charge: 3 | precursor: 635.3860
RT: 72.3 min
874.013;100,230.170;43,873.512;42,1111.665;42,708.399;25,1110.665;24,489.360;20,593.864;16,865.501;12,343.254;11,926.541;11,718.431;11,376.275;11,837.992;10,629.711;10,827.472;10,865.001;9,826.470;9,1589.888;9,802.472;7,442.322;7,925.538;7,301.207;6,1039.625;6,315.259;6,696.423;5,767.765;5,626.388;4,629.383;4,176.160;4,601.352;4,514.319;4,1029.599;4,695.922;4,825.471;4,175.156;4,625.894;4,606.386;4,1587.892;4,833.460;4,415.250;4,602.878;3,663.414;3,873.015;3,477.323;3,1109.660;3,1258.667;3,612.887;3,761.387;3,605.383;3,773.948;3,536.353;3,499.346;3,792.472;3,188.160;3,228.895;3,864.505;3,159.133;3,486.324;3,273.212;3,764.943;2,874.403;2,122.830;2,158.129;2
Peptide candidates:
* [TMT6plex]-ANVSIK[TMT6plex]DNDLK[TMT6plex]	high, 99%
Monoisotopic mass: 1903.1347 Da; Mass error: +0.8 ppm; Backbone bonds with an ion: 8 of 10; From protein: Foldase protein PrsA (prsA, A0AAX0K1Y8); Protein positions: 273-283; Stretches of unproven order: I5-K6, N8-D9
Fragment assignments: {"230.170": "intact tag", "273.212": "a1", "301.207": "b1", "376.275": "y1", "415.250": "b2", "486.324": "a3", "489.360": "y2", "514.319": "b3", "536.353": "b6 2+", "593.864": "b7 2+", "601.352": "b4", "629.383": "p-H2O 3+", "629.711": "p-NH3 3+", "695.922": "y8 2+", "696.423": "b5-H2O", "708.399": "b9 2+", "718.431": "y4", "764.943": "b10 2+", "802.472": "y10 2+", "833.460": "y5"}

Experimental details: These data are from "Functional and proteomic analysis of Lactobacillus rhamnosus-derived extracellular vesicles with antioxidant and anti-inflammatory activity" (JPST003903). In terms of species, the sample is from Lacticaseibacillus rhamnosus. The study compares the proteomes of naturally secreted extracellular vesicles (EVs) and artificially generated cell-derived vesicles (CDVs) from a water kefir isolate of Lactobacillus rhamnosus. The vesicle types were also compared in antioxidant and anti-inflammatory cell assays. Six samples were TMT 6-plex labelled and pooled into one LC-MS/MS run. Conditions of this sample: strain: BS-Pro-8 (KCTC 15876BP); material: bacterial vesicles (extracellular vesicles and cell-derived vesicles, pooled); method: TMT 6-plex, nano-LC C18, Orbitrap Exploris 480; tmt channels: extracellular vesicles and cell-derived vesicles. Protease for the digest: trypsin. Precursors were fragmented using HCD.